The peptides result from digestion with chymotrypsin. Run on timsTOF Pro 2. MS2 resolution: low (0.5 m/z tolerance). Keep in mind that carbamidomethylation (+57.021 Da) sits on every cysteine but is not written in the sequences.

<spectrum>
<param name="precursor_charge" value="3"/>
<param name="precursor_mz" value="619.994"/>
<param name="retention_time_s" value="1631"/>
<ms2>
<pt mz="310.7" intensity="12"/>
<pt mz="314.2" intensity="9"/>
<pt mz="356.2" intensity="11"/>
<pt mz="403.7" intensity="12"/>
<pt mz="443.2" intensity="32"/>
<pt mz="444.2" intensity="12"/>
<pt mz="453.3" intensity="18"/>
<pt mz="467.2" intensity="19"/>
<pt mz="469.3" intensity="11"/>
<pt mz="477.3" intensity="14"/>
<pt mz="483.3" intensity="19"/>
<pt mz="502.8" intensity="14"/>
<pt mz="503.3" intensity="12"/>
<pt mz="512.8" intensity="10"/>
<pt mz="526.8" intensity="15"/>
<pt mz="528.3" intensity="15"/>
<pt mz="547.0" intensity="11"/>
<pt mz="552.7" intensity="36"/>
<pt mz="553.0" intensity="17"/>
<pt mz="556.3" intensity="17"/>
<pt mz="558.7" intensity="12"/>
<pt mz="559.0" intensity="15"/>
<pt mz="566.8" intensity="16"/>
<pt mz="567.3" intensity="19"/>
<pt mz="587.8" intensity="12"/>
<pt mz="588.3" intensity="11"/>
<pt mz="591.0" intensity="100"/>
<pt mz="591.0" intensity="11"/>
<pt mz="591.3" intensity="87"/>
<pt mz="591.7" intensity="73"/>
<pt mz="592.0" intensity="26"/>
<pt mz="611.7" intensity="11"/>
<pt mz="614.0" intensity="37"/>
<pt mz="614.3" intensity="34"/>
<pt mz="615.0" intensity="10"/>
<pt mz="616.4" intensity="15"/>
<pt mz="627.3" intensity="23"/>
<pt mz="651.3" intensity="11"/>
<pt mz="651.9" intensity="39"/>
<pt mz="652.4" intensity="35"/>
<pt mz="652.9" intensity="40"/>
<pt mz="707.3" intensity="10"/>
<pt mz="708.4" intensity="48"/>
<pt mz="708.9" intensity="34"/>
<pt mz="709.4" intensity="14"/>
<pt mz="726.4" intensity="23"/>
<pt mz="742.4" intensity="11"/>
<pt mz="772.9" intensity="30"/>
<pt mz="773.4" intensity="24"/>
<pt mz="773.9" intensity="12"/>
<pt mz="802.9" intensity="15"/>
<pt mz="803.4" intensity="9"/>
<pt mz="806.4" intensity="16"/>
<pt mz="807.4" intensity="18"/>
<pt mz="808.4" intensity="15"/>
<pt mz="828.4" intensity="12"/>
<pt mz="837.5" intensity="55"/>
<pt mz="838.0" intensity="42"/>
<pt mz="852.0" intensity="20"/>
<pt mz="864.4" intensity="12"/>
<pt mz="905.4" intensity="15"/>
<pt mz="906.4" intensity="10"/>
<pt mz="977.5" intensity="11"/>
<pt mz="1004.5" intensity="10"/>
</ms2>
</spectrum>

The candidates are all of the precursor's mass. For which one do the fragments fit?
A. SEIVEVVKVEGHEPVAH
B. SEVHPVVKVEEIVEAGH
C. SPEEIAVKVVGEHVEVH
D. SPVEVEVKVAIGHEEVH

SPEEIAVKVVGEHVEVH (C). In terms of matched b and y ions, the counts are 5 for A, 4 for B, 22 for C and 4 for D.

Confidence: 99%
Peak identities: y4 483.3, y7 806.4, y8 905.4, y8^2+ 453.3, y9 1004.5, y9^2+ 502.8, y10^2+ 566.8, y11^2+ 616.4, y12^2+ 651.9, y13^2+ 708.4, y14^2+ 772.9, y15^2+ 837.5, y16^3+ 591.0, b3 314.2, b4 443.2, b5 556.3, b6 627.3, b7 726.4, b9^2+ 477.3, b10^2+ 526.8, b16^2+ 852.0, precursor-H2O^3+ 614.0, b4 isotope 444.2, y8 isotope 906.4